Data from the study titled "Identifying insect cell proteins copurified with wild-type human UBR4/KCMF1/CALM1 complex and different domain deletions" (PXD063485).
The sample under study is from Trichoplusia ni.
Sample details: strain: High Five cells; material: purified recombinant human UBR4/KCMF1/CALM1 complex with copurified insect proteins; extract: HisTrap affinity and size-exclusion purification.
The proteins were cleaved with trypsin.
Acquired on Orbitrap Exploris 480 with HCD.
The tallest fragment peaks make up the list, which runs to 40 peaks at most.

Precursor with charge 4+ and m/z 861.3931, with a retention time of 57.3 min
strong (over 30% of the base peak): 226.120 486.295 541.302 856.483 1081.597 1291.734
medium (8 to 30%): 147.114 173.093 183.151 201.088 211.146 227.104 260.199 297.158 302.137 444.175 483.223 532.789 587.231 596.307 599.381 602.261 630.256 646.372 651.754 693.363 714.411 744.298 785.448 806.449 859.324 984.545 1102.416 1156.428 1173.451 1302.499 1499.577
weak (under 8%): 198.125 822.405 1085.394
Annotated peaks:
* 147.114 = y1+ +K
* 260.199 = y2+ +I
* 486.295 = y4+ +PE
* 599.381 = y5+ +I
* 714.411 = y6+ +D
* 785.448 = y7+ +A
* 856.483 = y8+ +A
* 984.545 = y9+ +Q
* 1081.597 = y10+ +P
* 541.302 = y10++
* 1291.734 = y12+ +PL
* 646.372 = y12++
* 201.088 = b2+ +AE
* 444.175 = b4+ +EN
* 630.256 = b5+ +W
* 744.298 = b6+ +N
* 859.324 = b7+ +D
* 1102.416 = b9+ +EN
* 1173.451 = b10+ +A
* 1302.499 = b11+ +E
* 532.789 = y10-NH3++
* 1085.394 = b9-NH3+
* 1156.428 = b10-NH3+
* 1499.577 = b14-H2O+
* 173.093 = a2+
* 302.137 = a3+
* 602.261 = a5+
* 183.151 = PL-CO internal
* 198.125 = PQ-CO internal
* 211.146 = PL internal
* 226.120 = PQ internal
* 227.104 = PE internal
* 297.158 = PQA internal
* 483.223 = PQAAD internal
* 596.307 = PQAADI internal
Peptide call: AEENWNDENAEAGSMAVDSMPLPQAADIPEIK [almost certain]
PTMs: none; Molecular formula: C145H224N38O55S2; Calculated monoisotopic mass: 3441.5341 Da; Share of listed intensity explained: 94%; Backbone bonds with an ion: 18 of 31; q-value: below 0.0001; Protein match: Ribosomal protein S5 (LOC113492600, Q4VM05); Protein positions: 2-33; Precursor neutral mass: 3441.543 Da; Order not shown by the fragments: A1-E2, E3-N4, E8-N9, A12-M20, P21-L22, P29-E30